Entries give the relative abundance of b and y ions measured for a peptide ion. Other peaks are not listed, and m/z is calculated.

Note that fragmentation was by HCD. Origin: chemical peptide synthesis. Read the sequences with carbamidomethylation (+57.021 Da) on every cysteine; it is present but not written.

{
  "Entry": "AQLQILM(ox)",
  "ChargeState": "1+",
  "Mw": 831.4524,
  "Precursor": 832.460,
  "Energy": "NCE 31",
  "x": [166.053, 200.103, 279.137, 313.187, 392.221, 441.246, 554.330],
  "I": [37, 100, 44, 78, 16, 61, 37],
  "ion": ["y1", "b2", "y2", "b3", "y3", "b4", "b5"]
}

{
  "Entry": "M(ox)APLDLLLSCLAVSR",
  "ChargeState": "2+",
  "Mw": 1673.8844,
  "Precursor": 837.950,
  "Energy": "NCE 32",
  "x": [175.119, 219.080, 262.151, 316.133, 361.219, 429.217, 432.257, 544.244, 545.341, 657.328, 705.371, 728.913, 770.412, 792.403, 905.487, 1018.571, 1131.655, 1246.682, 1359.766, 1456.819],
  "I": [9, 30, 17, 9, 10, 4, 11, 8, 7, 8, 16, 6, 5, 87, 100, 70, 37, 45, 16, 52],
  "ion": ["y1", "b2", "y2", "b3", "y3", "b4", "y4", "b5", "y5", "b6", "y6", "y13 2+", "b7", "y7", "y8", "y9", "y10", "y11", "y12", "y13"]
}

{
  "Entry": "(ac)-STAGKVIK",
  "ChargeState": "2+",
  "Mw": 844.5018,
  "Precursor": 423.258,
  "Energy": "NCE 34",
  "x": [147.113, 231.098, 244.129, 260.197, 272.694, 302.135, 308.213, 358.737, 359.156, 359.265, 487.251, 487.360, 544.382, 586.320, 615.419, 699.404, 716.466],
  "I": [100, 14, 3, 50, 7, 17, 33, 42, 13, 25, 7, 8, 96, 36, 66, 4, 14],
  "ion": ["y1", "b2", "b5 2+", "y2", "y5 2+", "b3", "y6 2+", "y7 2+", "b4", "y3", "b5", "y4", "y5", "b6", "y6", "b7", "y7"]
}

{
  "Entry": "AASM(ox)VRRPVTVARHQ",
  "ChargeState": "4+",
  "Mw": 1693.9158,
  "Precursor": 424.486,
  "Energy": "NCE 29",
  "x": [143.081, 147.076, 284.135, 440.265, 454.259, 471.270, 511.274, 516.956, 518.288, 541.967, 543.298, 610.342, 706.401, 711.390],
  "I": [6, 6, 2, 1, 2, 4, 6, 6, 70, 100, 4, 2, 2, 2],
  "ion": ["b2", "y1", "y2", "y11 3+", "y8 2+", "b13 3+", "y4", "b14 3+", "y13 3+", "y14 3+", "b10 2+", "y5", "b13 2+", "y6"]
}

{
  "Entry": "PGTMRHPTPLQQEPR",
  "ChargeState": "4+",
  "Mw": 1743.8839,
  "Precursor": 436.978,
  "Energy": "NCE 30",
  "x": [175.119, 272.172, 340.668, 401.214, 439.719, 488.245, 529.273, 544.787, 657.331, 680.330],
  "I": [36, 100, 18, 18, 55, 9, 55, 36, 18, 18],
  "ion": ["y1", "y2", "b6 2+", "y3", "b8 2+", "b9 2+", "y4", "b10 2+", "y5", "b6"]
}

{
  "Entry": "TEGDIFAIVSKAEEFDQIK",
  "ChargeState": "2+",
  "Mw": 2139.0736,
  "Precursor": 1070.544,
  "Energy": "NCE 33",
  "x": [147.113, 231.098, 260.197, 288.119, 388.255, 403.146, 503.282, 516.230, 647.338, 650.351, 663.298, 703.880, 734.336, 739.398, 745.872, 779.393, 812.933, 847.420, 869.475, 876.920, 908.436, 940.949, 946.488, 955.499, 979.473, 1020.020, 1107.568, 1194.600, 1232.652, 1293.668, 1361.695, 1406.753, 1477.790, 1490.737, 1624.858],
  "I": [15, 38, 20, 10, 19, 100, 20, 34, 4, 26, 19, 5, 48, 8, 1, 20, 18, 23, 14, 2, 24, 2, 9, 13, 54, 2, 30, 83, 7, 84, 2, 37, 31, 2, 18],
  "ion": ["y1", "b2", "y2", "b3", "y3", "b4", "y4", "b5", "y11 2+", "y5", "b6", "y12 2+", "b7", "y13 2+", "b14 2+", "y6", "y14 2+", "b8", "y15 2+", "b16 2+", "y7", "b17 2+", "b9", "y17 2+", "y8", "y18 2+", "y9", "y10", "b12", "y11", "b13", "y12", "y13", "b14", "y14"]
}

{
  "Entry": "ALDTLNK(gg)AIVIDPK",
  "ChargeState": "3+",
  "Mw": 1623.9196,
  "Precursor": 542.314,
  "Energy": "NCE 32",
  "x": [147.113, 185.128, 244.166, 300.155, 359.193, 401.203, 471.256, 472.277, 514.287, 556.327, 571.345, 612.869, 628.330, 663.393, 684.429, 720.906, 755.466, 870.468, 941.505, 997.604, 1054.589, 1111.647],
  "I": [7, 18, 100, 6, 9, 4, 2, 10, 3, 3, 30, 2, 2, 2, 21, 3, 16, 7, 6, 3, 4, 4],
  "ion": ["y1", "b2", "y2", "b3", "y3", "b4", "b8 2+", "y4", "b5", "y9 2+", "y5", "y10 2+", "b6", "y11 2+", "y6", "y12 2+", "y7", "b7", "b8", "y8", "b9", "y9"]
}

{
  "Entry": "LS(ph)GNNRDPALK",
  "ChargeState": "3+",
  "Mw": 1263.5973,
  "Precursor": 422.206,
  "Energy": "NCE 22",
  "x": [147.113, 260.197, 281.090, 331.234, 407.233, 419.166, 428.287, 464.254, 492.765, 503.211, 543.314, 576.264, 1005.415],
  "I": [17, 8, 6, 1, 2, 21, 100, 3, 43, 3, 1, 94, 4],
  "ion": ["y1", "y2", "b2", "y3", "y7 2+", "b7 2+", "y4", "y8 2+", "y9 2+", "b9 2+", "y5", "y10 2+", "b9"]
}

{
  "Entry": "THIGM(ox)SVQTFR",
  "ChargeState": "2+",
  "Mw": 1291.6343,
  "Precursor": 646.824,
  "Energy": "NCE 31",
  "x": [175.119, 239.114, 322.187, 352.198, 409.219, 423.235, 551.294, 556.255, 596.301, 650.362, 737.394, 870.414, 884.429, 941.451, 1054.535],
  "I": [8, 100, 2, 34, 3, 3, 4, 1, 14, 4, 8, 1, 3, 36, 31],
  "ion": ["y1", "b2", "y2", "b3", "b4", "y3", "y4", "b5", "y10 2+", "y5", "y6", "b8", "y7", "y8", "y9"]
}